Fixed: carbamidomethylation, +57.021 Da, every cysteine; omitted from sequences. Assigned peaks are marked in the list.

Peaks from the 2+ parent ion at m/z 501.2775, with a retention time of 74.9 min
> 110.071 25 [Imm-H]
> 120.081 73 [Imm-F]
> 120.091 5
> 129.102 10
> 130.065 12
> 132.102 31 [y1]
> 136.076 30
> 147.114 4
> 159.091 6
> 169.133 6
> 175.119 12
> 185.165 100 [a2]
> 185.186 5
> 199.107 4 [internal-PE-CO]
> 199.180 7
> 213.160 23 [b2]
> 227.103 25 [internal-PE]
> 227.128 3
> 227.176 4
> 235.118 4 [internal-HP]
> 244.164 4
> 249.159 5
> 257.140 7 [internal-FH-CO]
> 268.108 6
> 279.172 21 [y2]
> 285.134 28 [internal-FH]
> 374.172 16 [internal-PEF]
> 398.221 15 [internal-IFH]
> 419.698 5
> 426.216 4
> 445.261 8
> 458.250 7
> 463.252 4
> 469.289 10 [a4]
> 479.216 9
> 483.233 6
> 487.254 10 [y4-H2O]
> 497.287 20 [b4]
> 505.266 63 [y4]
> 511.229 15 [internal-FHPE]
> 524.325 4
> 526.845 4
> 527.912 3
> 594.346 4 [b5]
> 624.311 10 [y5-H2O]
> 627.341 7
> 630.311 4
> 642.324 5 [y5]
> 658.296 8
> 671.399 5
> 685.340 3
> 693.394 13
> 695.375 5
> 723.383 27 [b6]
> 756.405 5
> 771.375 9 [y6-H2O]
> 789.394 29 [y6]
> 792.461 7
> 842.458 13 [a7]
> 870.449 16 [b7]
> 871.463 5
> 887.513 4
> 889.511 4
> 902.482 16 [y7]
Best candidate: VIFHPEFL
P(correct): 99%
Elemental formula: C51H72N10O11; Calculated mass: 1000.5382 Da; Bond coverage: 7 of 7; From protein: Glycogen [starch] synthase, muscle (Gys1, Q9Z1E4); Peptide ends: one end was not made by the enzyme

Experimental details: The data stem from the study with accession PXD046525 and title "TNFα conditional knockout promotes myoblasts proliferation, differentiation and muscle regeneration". In terms of species, the sample is from Mus musculus. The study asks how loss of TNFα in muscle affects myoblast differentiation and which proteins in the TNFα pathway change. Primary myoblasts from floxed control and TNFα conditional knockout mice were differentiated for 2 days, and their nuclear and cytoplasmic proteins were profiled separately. Conditions of this sample: material: primary myoblasts; genotype: floxed control (Tnf flox); time: 2 days differentiation; extract: cytoplasmic protein fraction. Enzyme used for proteolysis: trypsin. Measured on Orbitrap Exploris 480 (HCD).